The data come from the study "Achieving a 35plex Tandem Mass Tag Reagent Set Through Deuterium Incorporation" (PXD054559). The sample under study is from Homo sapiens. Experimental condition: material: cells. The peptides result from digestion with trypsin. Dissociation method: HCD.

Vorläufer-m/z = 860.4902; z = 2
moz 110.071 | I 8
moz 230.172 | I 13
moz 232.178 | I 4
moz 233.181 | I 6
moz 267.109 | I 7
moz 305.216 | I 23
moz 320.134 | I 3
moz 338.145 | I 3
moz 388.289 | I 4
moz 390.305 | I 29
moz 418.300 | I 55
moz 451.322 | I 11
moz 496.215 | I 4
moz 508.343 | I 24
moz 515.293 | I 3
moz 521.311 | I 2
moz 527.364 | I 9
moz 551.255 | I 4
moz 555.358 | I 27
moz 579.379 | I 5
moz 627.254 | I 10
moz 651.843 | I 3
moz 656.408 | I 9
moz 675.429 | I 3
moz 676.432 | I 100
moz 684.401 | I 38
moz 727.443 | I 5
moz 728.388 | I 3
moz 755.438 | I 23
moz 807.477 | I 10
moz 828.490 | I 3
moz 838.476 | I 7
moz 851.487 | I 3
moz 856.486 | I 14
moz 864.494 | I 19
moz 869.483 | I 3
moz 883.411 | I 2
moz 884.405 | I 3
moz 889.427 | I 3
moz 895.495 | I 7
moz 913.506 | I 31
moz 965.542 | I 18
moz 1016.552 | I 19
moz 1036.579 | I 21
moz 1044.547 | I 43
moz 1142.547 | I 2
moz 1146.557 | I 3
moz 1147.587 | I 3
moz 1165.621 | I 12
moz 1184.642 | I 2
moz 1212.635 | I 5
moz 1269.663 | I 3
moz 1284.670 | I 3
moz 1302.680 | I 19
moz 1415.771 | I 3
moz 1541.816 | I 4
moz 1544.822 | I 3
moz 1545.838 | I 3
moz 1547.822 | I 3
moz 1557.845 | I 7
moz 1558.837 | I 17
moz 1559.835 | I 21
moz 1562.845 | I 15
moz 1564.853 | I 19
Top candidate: (tmtpro)-IHEATGMPAGK(tmtpro) [99%]
Elemental formula: C63[13C]14H128N16[15N]4O21S; Intensity explained: 78%; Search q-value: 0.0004; Residues the ladder does not order: none
Peak labels: 451.322 (y1), 508.343 (y2), 579.379 (y3), 676.432 (y4), 807.477 (y5), 864.494 (y6), 965.542 (y7), 1036.579 (y8), 1165.621 (y9), 1302.680 (y10), 651.843 (y10^2), 418.300 (b1), 555.358 (b2), 684.401 (b3), 755.438 (b4), 856.486 (b5), 913.506 (b6), 1044.547 (b7), 1212.635 (b9), 1269.663 (b10), 1284.670 (y10-18), 838.476 (b5-18), 895.495 (b6-18), 390.305 (a1), 527.364 (a2), 656.408 (a3), 727.443 (a4), 828.490 (a5), 1016.552 (a7), 1184.642 (a9), 851.487 (p-18^2), 267.109 (internal HE), 320.134 (internal HEA-18), 338.145 (internal HEA), 110.071 (Imm-H), 305.216 (intact tag)